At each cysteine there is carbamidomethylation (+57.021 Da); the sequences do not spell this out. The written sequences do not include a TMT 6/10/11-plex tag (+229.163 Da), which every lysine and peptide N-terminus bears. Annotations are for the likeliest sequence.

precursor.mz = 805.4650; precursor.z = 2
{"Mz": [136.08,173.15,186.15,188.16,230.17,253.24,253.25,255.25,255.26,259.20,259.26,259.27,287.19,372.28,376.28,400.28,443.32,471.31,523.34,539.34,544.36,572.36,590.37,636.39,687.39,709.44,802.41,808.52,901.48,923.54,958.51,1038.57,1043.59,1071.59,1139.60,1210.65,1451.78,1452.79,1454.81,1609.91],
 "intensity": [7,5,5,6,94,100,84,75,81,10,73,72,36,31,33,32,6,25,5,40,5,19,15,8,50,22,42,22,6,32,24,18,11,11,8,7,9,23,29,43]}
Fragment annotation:
376.28	y1 +K
539.34	y2 +Y
709.44	y4 +GI
808.52	y5 +V
923.54	y6 +D
1038.57	y7 +N(deam)
1210.65	y9 +AT
287.19	b1 +G
400.28	b2 +I
471.31	b3 +A
572.36	b4 +T
687.39	b5 +N(deam)
802.41	b6 +D
901.48	b7 +V
958.51	b8 +G
1071.59	b9 +I
259.20	a1
372.28	a2
443.32	a3
544.36	a4
1043.59	a9
1609.91	parent
136.08	Imm-Y
230.17	whole tag
What it could be: {"GIATN(deam)DVGIYK": "99%"}
Chemical formula: C67[13C]8H122N14[15N]2O22
Calculated monoisotopic mass: 1608.9129 Da
Intensity explained: 51%
Backbone bonds with an ion: 10 of 10
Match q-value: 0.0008
Protein's organism: Mytilus galloprovincialis
Neutral mass: 1608.915 Da
Residues the ladder does not order: none

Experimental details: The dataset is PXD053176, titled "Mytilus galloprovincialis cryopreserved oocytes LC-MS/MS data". The sample material stems from Mytilus galloprovincialis. Experimental condition: material: oocytes; multiplexed conditions: seawater control, DMSO 1.5 M, ethylene glycol 1.5 M, each cryoprotectant with flash freezing or monitored slow freezing; fraction: 4. The protease used was trypsin. The measurements were made on LTQ Orbitrap Elite.